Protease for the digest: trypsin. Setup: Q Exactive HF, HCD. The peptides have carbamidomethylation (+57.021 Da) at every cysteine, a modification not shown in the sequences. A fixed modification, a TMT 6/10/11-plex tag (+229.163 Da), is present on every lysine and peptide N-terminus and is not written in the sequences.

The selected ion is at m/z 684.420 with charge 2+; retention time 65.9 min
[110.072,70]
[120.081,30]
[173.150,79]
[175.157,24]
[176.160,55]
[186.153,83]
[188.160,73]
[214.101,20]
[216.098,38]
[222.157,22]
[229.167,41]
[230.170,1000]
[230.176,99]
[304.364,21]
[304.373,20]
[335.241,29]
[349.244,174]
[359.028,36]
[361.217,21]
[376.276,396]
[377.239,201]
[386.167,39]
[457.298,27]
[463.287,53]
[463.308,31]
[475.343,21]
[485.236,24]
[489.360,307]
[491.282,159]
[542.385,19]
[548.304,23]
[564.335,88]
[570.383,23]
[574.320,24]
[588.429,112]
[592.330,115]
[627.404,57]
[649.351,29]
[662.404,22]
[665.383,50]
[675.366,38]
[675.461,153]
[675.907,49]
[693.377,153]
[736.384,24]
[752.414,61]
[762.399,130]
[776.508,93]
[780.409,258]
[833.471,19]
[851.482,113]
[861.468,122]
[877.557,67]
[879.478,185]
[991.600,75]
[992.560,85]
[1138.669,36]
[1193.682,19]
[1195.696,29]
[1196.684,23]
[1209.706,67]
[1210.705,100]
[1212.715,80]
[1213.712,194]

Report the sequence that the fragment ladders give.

Precursor at m/z 684.420 and 2+, hence neutral mass 1366.825 Da.

Stepping through the y ions from the C-terminus, beginning from water plus a proton (19.018):
y1 376.276: +357.258 = K(+229.16)
y2 489.360: +113.084 = L/I
y3 588.429: +99.069 = V
y4 675.461: +87.032 = S
y5 776.508: +101.047 = T
y6 877.557: +101.049 = T
y7 991.600: +114.043 = N
Beyond the last y ion, up to the whole peptide (MH+): 376.23 = F with the terminal +229.16

b series, read from the N-terminus, starting from a proton (1.007):
b1 377.239: +376.232 = F with the terminal +229.16
b2 491.282: +114.043 = N
b3 592.330: +101.048 = T
b4 693.377: +101.047 = T
b5 780.409: +87.032 = S
b6 879.478: +99.069 = V
b7 992.560: +113.082 = L/I
From the final b ion to the full peptide (MH+, water subtracted): 357.26 = K(+229.16)

The match is FNTTSVIK (calculated mass 1366.823 Da). Note that the steps do not separate L from I.

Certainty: 99%
What each peak is: 120.081 = immonium F, 216.098 = internal-NT, 230.170 = whole tag, 349.244 = a(1), 376.276 = y(1), 377.239 = b(1), 463.287 = a(2), 489.360 = y(2), 491.282 = b(2), 564.335 = a(3), 574.320 = b(3)-H2O, 588.429 = y(3), 592.330 = b(3), 665.383 = a(4), 675.366 = b(4)-H2O, 675.461 = y(4), 675.907 = precursor-NH3++, 693.377 = b(4), 752.414 = a(5), 762.399 = b(5)-H2O, 776.508 = y(5), 780.409 = b(5), 851.482 = a(6), 861.468 = b(6)-H2O, 877.557 = y(6), 879.478 = b(6), 991.600 = y(7), 992.560 = b(7)